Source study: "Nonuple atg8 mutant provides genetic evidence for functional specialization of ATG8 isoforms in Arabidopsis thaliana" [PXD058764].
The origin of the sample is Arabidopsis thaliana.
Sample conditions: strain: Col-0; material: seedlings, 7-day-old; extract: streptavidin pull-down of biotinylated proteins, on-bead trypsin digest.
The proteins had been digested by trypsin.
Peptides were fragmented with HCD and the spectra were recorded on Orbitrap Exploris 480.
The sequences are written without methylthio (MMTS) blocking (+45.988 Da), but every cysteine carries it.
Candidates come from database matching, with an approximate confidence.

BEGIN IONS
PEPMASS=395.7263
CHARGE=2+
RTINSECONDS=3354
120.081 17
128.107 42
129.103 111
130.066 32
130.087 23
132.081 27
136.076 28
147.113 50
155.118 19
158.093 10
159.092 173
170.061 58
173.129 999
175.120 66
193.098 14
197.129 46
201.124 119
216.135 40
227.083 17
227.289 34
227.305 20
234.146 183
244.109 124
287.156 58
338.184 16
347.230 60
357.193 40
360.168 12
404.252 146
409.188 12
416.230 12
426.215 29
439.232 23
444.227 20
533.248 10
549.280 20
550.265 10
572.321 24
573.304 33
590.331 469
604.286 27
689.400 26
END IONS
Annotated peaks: a(2)+ = 173.13; y(5)+ = 590.33; y(2)+ = 234.15; imm(W) = 159.09; y(4)+ = 404.25; int WG = 244.11; b(2)+ = 201.12; y(1)-H2O+ = 129.10; y(3)+ = 347.23; y(5)-NH3++ = 287.16; y(1)+ = 147.11; int WGL = 357.19; y(2)-H2O+ = 216.14; y(5)-NH3+ = 573.30; b(4)-H2O+ = 426.22; y(6)+ = 689.40; y(5)-H2O+ = 572.32; y(1)-NH3+ = 130.09; b(4)+ = 444.23; a(4)+ = 416.23
Match: TVWGLSK (99%)
Elemental formula: C37H59N9O10
Calculated monoisotopic mass: 789.4385 Da
Precursor error: -0.6 ppm
Cleavages seen: 6 of 6
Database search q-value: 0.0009
Neutral mass: 789.438 Da
Order not shown by the fragments: none